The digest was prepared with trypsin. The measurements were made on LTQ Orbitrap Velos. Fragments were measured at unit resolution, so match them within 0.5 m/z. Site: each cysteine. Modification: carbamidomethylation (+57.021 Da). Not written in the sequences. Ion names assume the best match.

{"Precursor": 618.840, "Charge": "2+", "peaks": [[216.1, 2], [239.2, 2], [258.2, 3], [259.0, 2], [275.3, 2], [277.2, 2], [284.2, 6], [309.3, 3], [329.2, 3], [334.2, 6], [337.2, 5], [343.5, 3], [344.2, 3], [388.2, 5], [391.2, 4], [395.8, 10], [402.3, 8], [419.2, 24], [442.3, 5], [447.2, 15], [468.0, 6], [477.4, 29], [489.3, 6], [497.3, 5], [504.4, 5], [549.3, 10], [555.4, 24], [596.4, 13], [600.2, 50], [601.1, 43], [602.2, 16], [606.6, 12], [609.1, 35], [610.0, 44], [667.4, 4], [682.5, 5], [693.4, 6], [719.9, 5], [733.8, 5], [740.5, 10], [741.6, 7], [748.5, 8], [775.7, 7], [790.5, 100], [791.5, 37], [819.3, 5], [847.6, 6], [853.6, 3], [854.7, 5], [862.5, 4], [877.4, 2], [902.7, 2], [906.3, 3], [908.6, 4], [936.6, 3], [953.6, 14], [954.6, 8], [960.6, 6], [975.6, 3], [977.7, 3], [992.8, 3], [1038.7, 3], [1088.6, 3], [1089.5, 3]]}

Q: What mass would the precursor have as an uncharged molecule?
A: The calculation (m/z − 1.00728) × 2 returns 1235.665 Da.

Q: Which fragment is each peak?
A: {"y5": 489.3, "y7": 693.4, "y8": 790.5, "y8^2": 395.8, "y9": 953.6, "y9^2": 477.4, "b3": 284.2, "b4": 447.2, "b7": 748.5, "b9": 862.5, "y9-17": 936.6, "a4": 419.2, "prec-18^2": 610.0, "y8 isotope": 791.5, "y9 isotope": 954.6}

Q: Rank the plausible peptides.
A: LGLYPGFGGTVR [98%]

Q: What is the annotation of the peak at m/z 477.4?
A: m/z: 477.4 | Ion: y9^2 | Description: the last 9 residues (YPGFGGTVR), charge 2+